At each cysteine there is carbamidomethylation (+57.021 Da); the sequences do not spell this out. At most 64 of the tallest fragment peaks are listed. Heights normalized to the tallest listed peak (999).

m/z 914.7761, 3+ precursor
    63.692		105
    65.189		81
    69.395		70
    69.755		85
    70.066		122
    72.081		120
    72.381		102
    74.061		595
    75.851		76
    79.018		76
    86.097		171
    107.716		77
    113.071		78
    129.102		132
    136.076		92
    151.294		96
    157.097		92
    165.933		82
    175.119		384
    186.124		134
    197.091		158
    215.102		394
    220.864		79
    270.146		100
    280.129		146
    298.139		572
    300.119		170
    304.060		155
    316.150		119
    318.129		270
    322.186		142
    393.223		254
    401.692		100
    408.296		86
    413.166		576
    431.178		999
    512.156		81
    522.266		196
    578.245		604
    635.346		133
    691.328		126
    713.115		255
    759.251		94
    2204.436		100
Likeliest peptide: [Acetyl]-ATTDFLSGHPGHLSEAQQSTLEAFR
Confidence: 90%
Calculated monoisotopic mass: 2741.3045 Da | Precursor error: +0.7 ppm | Intensity explained: 69% | Bond coverage: 10 of 24 | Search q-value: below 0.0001 | Neutral mass: 2741.306 Da | Residues the ladder does not order: A1-T2, S7-T20
Ion assignments:
imm(P): 70.066
imm(T): 74.061
imm(L/I): 86.097
y1: 175.119
b2-H2O: 197.091
b2: 215.102
b3-H2O: 298.139
internal TTD-H2O: 300.119
b3: 316.150
internal TTD: 318.129
y2: 322.186
y3: 393.223
b4-H2O: 413.166
b4: 431.178
y4: 522.266
b5: 578.245
y5: 635.346
b6: 691.328

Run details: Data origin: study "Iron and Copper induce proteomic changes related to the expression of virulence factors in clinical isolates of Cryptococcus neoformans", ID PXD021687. The sample analysed here came from Cryptococcus neoformans VNI. Recorded for this sample: strain: clinical isolate 2807 (VNI); material: cytoplasmic protein extract of yeast cells; medium: minimal medium. Enzyme: trypsin. The instrument was Q Exactive HF.